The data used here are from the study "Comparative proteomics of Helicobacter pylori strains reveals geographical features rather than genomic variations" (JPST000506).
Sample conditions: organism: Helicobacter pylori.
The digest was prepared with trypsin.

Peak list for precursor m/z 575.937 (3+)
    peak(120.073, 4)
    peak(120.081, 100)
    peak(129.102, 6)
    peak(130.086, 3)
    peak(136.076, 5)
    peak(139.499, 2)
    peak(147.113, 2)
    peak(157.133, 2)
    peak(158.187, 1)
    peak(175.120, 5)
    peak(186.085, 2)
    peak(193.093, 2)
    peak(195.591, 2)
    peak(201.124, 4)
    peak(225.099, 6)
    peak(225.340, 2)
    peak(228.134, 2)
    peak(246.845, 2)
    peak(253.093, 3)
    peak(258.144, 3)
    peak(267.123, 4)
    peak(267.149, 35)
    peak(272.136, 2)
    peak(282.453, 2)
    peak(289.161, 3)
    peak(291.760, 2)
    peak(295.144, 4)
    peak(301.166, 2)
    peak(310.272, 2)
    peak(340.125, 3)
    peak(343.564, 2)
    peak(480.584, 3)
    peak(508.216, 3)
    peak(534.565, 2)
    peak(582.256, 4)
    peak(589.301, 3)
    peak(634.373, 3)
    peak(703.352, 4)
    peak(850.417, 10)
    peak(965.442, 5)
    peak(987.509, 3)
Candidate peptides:
- FFIESHDFNATQNR [99%]
Cleavages seen: 7 of 13
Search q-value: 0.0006
Source protein: Peptidyl-tRNA hydrolase (pth, Q9ZJC3)
Neutral mass: 1724.789 Da
Order taken from the database: I3-H6, A10-Q12
Peak assignments: 120.081 -> imm F | 267.149 -> a2 | 850.417 -> y7 | 225.099 -> int(SH) | 965.442 -> y8 | 175.120 -> y1 | 295.144 -> b2 | 703.352 -> y6 | 589.301 -> y5 | 253.093 -> int(HD) | 289.161 -> y2 | 340.125 -> int(SHD) | 272.136 -> y2-NH3 | 186.085 -> int(NA)